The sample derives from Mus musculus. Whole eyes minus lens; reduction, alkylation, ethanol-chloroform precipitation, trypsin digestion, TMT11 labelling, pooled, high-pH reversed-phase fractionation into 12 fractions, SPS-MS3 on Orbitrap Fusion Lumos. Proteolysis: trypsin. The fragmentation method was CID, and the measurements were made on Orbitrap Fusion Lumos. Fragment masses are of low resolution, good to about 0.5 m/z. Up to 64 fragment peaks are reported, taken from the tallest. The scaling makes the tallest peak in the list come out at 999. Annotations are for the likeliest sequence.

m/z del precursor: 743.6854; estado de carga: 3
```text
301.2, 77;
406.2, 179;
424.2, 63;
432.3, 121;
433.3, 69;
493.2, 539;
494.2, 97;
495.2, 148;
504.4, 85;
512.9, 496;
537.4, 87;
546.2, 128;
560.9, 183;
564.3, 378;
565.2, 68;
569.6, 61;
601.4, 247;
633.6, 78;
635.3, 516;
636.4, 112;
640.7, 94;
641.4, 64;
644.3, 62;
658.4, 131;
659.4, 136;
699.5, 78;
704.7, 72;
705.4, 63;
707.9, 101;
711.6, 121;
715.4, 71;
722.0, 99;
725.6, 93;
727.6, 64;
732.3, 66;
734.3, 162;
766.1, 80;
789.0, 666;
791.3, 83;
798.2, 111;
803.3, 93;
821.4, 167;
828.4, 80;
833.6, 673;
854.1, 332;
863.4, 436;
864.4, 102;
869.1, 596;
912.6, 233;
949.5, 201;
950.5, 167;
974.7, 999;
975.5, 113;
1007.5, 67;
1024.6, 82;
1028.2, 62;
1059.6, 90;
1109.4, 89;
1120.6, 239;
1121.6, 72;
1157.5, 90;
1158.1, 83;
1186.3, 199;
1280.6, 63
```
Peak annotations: y3 +C[+57.0215]AR at 406.2, y4 +S at 493.2, y5 +A at 564.3, y6 +A at 635.3, y7 +V at 734.3, y8 +S at 821.4, y9 +Q at 949.5, y10 +C[+57.0215] at 1109.4, b6 at 863.4, b6^2 at 432.3, b8 +SG at 1007.5, b8^2 at 504.4, b9 +L at 1120.6, b9^2 at 560.9, b10 +C[+57.0215] at 1280.6, b11^2 +Q at 704.7, b13^2 +SV at 798.2, b14^2 +A at 833.6, b15^2 +A at 869.1, b16^2 +S at 912.6, b18^2 +C[+57.0215]A at 1028.2, y8-H2O at 803.3, b13-H2O^2 at 789.0, b3 or y5-H2O at 546.2, b10^2 or y12^2 at 640.7, y4+i at 494.2, y5+i at 565.2, y6+i at 636.4, b6+i at 864.4, b9+i at 1121.6
Top candidate: [+229.1629]-C[+57.0215]GVM[+15.9949]AVSGLC[+57.0215]QSVAASC[+57.0215]AR (prob. 0.99)
PTMs: a TMT 6/10/11-plex tag on the N-terminus, carbamidomethylation on C1, oxidation on M4, carbamidomethylation on C10 and carbamidomethylation on C17
Elemental formula: C85[13C]4H154N27[15N]O30S4
Calculated monoisotopic mass: 2228.0373 Da
Precursor error: -1.3 ppm
Share of listed intensity explained: 58%
Bonds covered: 11 of 18
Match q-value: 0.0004
Precursor neutral mass: 2228.034 Da
Order taken from the database: C1-V6, S7-G8, C17-A18